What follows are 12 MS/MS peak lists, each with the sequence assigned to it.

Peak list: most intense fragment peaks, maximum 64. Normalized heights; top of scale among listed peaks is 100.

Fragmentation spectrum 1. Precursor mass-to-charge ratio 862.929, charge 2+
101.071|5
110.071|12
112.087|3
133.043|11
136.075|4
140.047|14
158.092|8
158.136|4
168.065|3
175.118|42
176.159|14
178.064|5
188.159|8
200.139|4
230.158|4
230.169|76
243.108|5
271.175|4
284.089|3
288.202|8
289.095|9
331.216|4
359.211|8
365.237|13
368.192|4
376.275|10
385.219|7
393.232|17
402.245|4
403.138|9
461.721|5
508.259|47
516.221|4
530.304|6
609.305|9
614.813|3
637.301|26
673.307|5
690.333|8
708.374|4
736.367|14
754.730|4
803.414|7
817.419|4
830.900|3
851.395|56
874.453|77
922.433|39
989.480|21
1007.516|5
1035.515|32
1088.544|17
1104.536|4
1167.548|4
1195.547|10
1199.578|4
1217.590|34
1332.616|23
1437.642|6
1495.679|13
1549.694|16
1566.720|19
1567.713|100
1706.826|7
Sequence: (tmt)-YDEVDAIC(cam)QNIR, 0.99
Share of listed intensity explained: 70%; Bond coverage: 11 of 11; Neutral mass: 1723.843 Da
Annotated peaks:
mz,ion
874.453,y7
230.169,tag ion
851.395,b5
508.259,b2
175.118,y1
922.433,b6
1217.590,y10
1035.515,b7
637.301,b3
1332.616,y11
989.480,y8
393.232,b1
1088.544,y9
736.367,b4
365.237,a1
133.043,imm C(cam)
1195.547,b8
403.138,int C(cam)QN
289.095,int C(cam)Q
288.202,y2
690.333,y5
158.092,y1-NH3
803.414,y6
385.219,y3-NH3
1437.642,b10
530.304,y4
243.108,int QN
673.307,y5-NH3
1007.516,a7
101.071,imm Q
402.245,y3
516.221,int IC(cam)QN
708.374,a4
271.175,y2-NH3
1167.548,a8
136.075,imm Y
1199.578,y10-H2O
112.087,imm R-NH3

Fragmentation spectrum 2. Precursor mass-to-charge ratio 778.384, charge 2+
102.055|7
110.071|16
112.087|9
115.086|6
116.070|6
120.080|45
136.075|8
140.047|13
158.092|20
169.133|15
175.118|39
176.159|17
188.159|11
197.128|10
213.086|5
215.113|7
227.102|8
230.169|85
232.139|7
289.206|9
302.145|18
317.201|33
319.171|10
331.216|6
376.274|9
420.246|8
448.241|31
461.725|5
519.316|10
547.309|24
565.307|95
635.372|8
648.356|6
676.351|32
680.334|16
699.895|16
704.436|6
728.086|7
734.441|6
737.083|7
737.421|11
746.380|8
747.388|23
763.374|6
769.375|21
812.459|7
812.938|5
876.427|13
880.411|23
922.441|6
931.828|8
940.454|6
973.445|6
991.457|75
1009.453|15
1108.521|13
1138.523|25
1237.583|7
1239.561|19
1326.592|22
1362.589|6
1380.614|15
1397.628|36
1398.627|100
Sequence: (tmt)-SMVEAEDFVSGR, 0.99
Share of listed intensity explained: 64%; Bond coverage: 11 of 11; Neutral mass: 1554.753 Da
Annotated peaks:
mz,ion
565.307,y5
230.169,tag ion
991.457,b7
120.080,imm F
175.118,y1
317.201,b1
676.351,b4
448.241,b2
1138.523,b8
547.309,b3
880.411,y8
747.388,b5
769.375,p-H2O++
158.092,y1-NH3
1239.561,y11
302.145,y3-NH3
680.334,y6
1009.453,y9
1108.521,y10
876.427,b6
319.171,y3
519.316,a3
289.206,a1
112.087,imm R-NH3
420.246,a2
232.139,y2
215.113,y2-NH3
102.055,imm E
1237.583,b9
648.356,a4
973.445,b7-H2O

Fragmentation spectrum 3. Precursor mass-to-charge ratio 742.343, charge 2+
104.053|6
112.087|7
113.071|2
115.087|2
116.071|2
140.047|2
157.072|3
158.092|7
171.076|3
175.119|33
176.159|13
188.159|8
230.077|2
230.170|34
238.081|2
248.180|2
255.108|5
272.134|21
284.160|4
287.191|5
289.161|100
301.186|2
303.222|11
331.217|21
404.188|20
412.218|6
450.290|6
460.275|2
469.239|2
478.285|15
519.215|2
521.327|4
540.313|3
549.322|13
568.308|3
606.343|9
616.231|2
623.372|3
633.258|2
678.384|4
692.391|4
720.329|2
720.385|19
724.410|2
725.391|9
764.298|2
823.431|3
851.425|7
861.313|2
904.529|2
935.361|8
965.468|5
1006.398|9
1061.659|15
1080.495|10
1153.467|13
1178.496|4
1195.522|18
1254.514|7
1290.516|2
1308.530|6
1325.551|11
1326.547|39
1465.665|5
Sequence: (tmt)-TFAGNMNDDNR, 0.99
Share of listed intensity explained: 70%; Bond coverage: 10 of 10; Neutral mass: 1482.671 Da
Annotated peaks:
mz,ion
289.161,y2
230.170,tag ion
175.119,y1
331.217,b1
272.134,y2-NH3
404.188,y3
720.385,b5
1195.522,b9
478.285,b2
1153.467,y10
549.322,b3
303.222,a1
1080.495,b8
1006.398,y9
606.343,b4
935.361,y8
112.087,imm R-NH3
158.092,y1-NH3
851.425,b6
450.290,a2
104.053,imm M
965.468,b7
692.391,a5
521.327,a3
1178.496,b9-NH3
823.431,a6
861.313,y7-NH3
764.298,y6
616.231,y5-NH3
230.077,int ND
519.215,y4
460.275,b2-H2O
633.258,y5

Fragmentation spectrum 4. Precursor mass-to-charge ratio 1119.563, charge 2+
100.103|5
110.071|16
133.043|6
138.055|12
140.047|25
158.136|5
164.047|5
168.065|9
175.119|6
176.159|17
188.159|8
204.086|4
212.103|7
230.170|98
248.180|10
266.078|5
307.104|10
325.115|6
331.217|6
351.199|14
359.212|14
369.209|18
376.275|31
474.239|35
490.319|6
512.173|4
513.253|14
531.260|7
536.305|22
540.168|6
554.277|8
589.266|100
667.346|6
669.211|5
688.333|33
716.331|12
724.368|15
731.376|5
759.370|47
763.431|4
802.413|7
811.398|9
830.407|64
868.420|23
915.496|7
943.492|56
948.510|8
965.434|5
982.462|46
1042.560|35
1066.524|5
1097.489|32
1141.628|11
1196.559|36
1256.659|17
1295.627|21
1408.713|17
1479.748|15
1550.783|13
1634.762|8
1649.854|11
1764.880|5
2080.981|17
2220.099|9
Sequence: (tmt)-EDDVAALVVDNGSGMC(cam)K(tmt), 0.99
Share of listed intensity explained: 74%; Bond coverage: 16 of 16; Neutral mass: 2237.111 Da
Annotated peaks:
mz,ion
589.266,b3
230.170,tag ion
830.407,b6
943.492,b7
759.370,b5
982.462,y7
1196.559,y9
1042.560,b8
474.239,b2
688.333,b4
1097.489,y8
376.275,y1
868.420,y6
536.305,y2
1295.627,y10
1256.659,b10
1408.713,y11
1479.748,y12
724.368,y4
359.212,b1
1550.783,y13
1649.854,y14
1141.628,b9
811.398,y5
915.496,a7
802.413,a6
331.217,a1
133.043,imm C(cam)
667.346,y3
965.434,y7-NH3
1764.880,y15
731.376,y12-H2O++

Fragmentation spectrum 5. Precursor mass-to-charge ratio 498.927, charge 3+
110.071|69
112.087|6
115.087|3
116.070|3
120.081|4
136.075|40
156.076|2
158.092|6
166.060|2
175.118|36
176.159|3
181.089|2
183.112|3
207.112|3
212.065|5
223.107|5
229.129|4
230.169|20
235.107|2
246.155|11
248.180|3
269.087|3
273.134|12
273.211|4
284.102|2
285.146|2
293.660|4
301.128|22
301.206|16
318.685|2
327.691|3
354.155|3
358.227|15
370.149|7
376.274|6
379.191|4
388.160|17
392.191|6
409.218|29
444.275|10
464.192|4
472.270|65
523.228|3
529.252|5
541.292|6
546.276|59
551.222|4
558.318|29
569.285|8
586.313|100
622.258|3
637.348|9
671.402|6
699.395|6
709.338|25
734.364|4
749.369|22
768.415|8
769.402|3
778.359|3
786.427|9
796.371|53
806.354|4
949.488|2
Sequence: (tmt)-AGNNISYHYAR, 0.99
Share of listed intensity explained: 85%; Bond coverage: 10 of 10; Neutral mass: 1493.759 Da
Annotated peaks:
mz,ion
586.313,b4
110.071,imm H
472.270,b3
546.276,y4
796.371,y6
136.075,imm Y
175.118,y1
558.318,a4
409.218,y3
709.338,y5
301.128,int YH
230.169,tag ion
388.160,int SYH
301.206,b1
358.227,b2
273.134,int YH-CO
246.155,y2
444.275,a3
786.427,b6
768.415,b6-H2O
370.149,int SYH-H2O
671.402,a5
392.191,y3-NH3
112.087,imm R-NH3
699.395,b5
158.092,y1-NH3
529.252,y4-NH3
551.222,int SYHY
464.192,int YHY
273.211,a1
229.129,y2-NH3
207.112,int YA-CO
778.359,y6-H2O
769.402,b6-NH3
949.488,b7
235.107,int YA

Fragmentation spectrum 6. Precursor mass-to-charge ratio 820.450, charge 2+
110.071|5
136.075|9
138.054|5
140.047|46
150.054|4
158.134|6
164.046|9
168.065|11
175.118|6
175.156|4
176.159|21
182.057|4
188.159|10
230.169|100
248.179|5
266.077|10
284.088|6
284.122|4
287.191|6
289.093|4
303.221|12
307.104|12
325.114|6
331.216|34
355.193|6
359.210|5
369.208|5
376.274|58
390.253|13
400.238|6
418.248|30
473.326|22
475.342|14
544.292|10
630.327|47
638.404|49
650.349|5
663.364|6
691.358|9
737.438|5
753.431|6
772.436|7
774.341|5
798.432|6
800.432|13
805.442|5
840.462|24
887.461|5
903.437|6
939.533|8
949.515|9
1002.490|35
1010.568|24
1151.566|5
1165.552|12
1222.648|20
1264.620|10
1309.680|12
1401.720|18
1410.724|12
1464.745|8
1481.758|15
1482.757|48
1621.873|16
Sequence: (tmt)-TSPDAVSDYVK(tmt), 0.99
Share of listed intensity explained: 58%; Bond coverage: 9 of 10; Neutral mass: 1638.885 Da
Annotated peaks:
mz,ion
230.169,tag ion
376.274,y1
638.404,y3
630.327,b4
1002.490,b8
331.216,b1
418.248,b2
1010.568,y7
840.462,y5
1222.648,y9
475.342,y2
390.253,a2
800.432,b6
1309.680,y10
303.221,a1
1165.552,b9
1264.620,b10
136.075,imm Y
939.533,y6
772.436,a6
753.431,y4
400.238,b2-H2O
887.461,b7
284.122,int PDA

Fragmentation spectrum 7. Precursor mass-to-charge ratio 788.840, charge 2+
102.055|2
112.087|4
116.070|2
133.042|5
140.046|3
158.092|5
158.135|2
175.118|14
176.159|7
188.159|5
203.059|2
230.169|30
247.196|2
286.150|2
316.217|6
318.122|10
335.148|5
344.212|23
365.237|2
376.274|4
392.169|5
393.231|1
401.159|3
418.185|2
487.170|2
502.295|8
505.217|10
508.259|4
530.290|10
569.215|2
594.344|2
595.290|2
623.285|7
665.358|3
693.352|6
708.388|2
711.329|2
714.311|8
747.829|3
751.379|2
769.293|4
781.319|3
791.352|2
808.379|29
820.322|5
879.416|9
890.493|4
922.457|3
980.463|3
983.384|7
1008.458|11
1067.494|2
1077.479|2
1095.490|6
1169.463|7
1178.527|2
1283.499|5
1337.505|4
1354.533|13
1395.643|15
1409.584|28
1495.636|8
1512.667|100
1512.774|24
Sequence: (tmt)-NWYDAESM(ox)C(cam)R, 0.99
Share of listed intensity explained: 45%; Bond coverage: 9 of 9; Neutral mass: 1575.665 Da
Annotated peaks:
mz,ion
230.169,tag ion
808.379,b4
344.212,b1
175.118,y1
1008.458,b6
505.217,y4-CH4SO
318.122,y2-NH3
530.290,b2
879.416,b5
502.295,a2
1169.463,y9-CH4SO
983.384,y8-CH4SO
316.217,a1
693.352,b3
1095.490,b7
335.148,y2
133.042,imm C(cam)
820.322,y7-CH4SO
158.092,y1-NH3
112.087,imm R-NH3
769.293,y6
665.358,a3
980.463,a6
1067.494,a7
1077.479,b7-H2O
102.055,imm E
1178.527,b8-CH4SO
569.215,y4
791.352,b4-NH3
418.185,y3-CH4SO

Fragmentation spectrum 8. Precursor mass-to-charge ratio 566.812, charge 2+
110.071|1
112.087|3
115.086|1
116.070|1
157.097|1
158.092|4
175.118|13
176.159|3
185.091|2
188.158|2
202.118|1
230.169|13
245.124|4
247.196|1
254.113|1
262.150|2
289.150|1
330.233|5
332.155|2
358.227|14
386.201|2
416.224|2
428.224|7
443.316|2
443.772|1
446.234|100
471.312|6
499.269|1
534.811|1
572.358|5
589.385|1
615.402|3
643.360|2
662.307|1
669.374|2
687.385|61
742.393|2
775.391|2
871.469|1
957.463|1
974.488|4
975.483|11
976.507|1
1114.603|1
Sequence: (tmt)-QLTDPSSR, 0.99
Share of listed intensity explained: 84%; Bond coverage: 6 of 7; Neutral mass: 1131.609 Da
Annotated peaks:
mz,ion
446.234,y4
687.385,b4
358.227,b1
230.169,tag ion
175.118,y1
428.224,y4-H2O
471.312,b2
572.358,b3
330.233,a1
158.092,y1-NH3
245.124,y2-NH3
112.087,imm R-NH3
669.374,b4-H2O
775.391,y7
185.091,int PS
332.155,y3-NH3
443.316,a2
262.150,y2
662.307,y6
157.097,int PS-CO
871.469,b6

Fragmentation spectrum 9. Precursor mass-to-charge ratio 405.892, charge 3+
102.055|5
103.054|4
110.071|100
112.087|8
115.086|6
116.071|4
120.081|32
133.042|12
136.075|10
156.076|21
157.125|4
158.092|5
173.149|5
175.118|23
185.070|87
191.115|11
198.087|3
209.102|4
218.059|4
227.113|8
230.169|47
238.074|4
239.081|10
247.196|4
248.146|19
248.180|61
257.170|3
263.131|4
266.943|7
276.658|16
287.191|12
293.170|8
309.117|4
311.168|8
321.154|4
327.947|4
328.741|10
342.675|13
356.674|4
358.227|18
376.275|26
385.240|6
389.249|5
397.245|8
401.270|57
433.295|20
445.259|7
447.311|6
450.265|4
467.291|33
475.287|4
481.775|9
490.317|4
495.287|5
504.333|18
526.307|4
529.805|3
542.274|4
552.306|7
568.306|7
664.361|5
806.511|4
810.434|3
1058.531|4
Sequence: (tmt)-QHGC(cam)AGK(tmt), 0.99
Share of listed intensity explained: 38%; Bond coverage: 6 of 6; Neutral mass: 1214.654 Da
Annotated peaks:
mz,ion
110.071,imm H
230.169,tag ion
467.291,a2
376.275,y1
433.295,y2
248.146,b2++
504.333,y3
358.227,b1
276.658,b3++
133.042,imm C(cam)
552.306,b3
495.287,b2
664.361,y4
356.674,b4++

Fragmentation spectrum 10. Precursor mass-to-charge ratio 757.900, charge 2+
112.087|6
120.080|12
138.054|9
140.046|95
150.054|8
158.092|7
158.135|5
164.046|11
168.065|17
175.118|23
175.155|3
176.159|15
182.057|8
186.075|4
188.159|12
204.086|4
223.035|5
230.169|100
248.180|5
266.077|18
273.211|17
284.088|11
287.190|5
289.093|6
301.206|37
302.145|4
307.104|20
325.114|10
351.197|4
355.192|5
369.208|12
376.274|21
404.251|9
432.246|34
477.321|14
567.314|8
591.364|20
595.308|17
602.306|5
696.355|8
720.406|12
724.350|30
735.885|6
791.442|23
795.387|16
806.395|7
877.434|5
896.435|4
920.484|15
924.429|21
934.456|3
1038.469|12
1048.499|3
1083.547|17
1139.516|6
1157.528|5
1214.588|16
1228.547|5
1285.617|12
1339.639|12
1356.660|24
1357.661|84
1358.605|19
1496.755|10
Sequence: (tmt)-AMYEAENTK(tmt), 0.99
Share of listed intensity explained: 46%; Bond coverage: 8 of 8; Neutral mass: 1513.785 Da
Annotated peaks:
mz,ion
230.169,tag ion
301.206,b1
432.246,b2
724.350,b4
791.442,y5
376.274,y1
924.429,b6
591.364,y3
595.308,b3
273.211,a1
1083.547,y7
795.387,b5
1214.588,y8
920.484,y6
477.321,y2
720.406,y4
1038.469,b7
404.251,a2
567.314,a3
696.355,a4
1139.516,b8
896.435,a6

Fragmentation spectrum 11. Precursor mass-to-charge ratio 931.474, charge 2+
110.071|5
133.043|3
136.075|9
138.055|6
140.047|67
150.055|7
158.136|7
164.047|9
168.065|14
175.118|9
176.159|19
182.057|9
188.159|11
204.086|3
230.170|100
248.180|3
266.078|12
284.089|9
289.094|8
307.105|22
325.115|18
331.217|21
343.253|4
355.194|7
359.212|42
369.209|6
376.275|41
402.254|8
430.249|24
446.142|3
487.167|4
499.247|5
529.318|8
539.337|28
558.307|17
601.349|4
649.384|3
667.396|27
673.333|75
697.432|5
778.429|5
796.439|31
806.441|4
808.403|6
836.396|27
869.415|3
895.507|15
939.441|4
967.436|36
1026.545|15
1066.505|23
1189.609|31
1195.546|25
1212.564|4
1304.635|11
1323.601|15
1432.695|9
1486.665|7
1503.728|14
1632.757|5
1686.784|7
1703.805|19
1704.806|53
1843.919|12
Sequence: (tmt)-EAQDYMVEQYK(tmt), 0.99
Share of listed intensity explained: 63%; Bond coverage: 10 of 10; Neutral mass: 1860.933 Da
Annotated peaks:
mz,ion
230.170,tag ion
673.333,b4
359.212,b1
376.275,y1
967.436,b6
796.439,y4
1189.609,y7
539.337,y2
836.396,b5
667.396,y3
1195.546,b8
430.249,b2
1066.505,b7
331.217,a1
558.307,b3
1026.545,y6
1323.601,b9
895.507,y5
1503.728,y10
1304.635,y8
136.075,imm Y
1432.695,y9
402.254,a2
1486.665,b10
808.403,a5
778.429,y4-H2O
939.441,a6
649.384,y3-H2O

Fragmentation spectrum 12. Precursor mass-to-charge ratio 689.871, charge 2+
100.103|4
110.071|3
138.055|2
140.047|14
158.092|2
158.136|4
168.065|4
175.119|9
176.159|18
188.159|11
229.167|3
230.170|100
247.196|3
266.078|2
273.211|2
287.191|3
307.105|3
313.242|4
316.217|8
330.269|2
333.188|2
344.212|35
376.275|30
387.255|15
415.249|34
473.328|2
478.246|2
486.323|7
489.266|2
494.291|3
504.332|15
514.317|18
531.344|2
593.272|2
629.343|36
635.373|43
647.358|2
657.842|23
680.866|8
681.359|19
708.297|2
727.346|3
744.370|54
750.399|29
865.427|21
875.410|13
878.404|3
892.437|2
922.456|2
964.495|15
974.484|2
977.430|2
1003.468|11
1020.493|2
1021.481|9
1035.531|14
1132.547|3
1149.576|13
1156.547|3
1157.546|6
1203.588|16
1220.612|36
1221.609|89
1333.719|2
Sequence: (tmt)-NAVDDMQK(tmt), 0.90
Share of listed intensity explained: 62%; Bond coverage: 7 of 7; Neutral mass: 1377.727 Da
Annotated peaks:
mz,ion
230.170,tag ion
744.370,b5
635.373,y3
629.343,b4
344.212,b1
415.249,b2
376.275,y1
750.399,y4
865.427,y5
681.359,p-NH3++
514.317,b3
504.332,y2
387.255,a2
964.495,y6
1035.531,y7
875.410,b6
1003.468,b7
680.866,p-H2O++
316.217,a1
486.323,a3
727.346,b5-NH3

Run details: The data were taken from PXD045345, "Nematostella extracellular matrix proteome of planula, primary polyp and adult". Organism(s): Nematostella vectensis. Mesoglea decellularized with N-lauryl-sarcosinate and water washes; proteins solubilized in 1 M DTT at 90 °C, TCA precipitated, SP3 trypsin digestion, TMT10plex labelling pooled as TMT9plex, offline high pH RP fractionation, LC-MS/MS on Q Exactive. The proteins were cleaved with trypsin. The mass spectrometer used for acquisition was Q Exactive.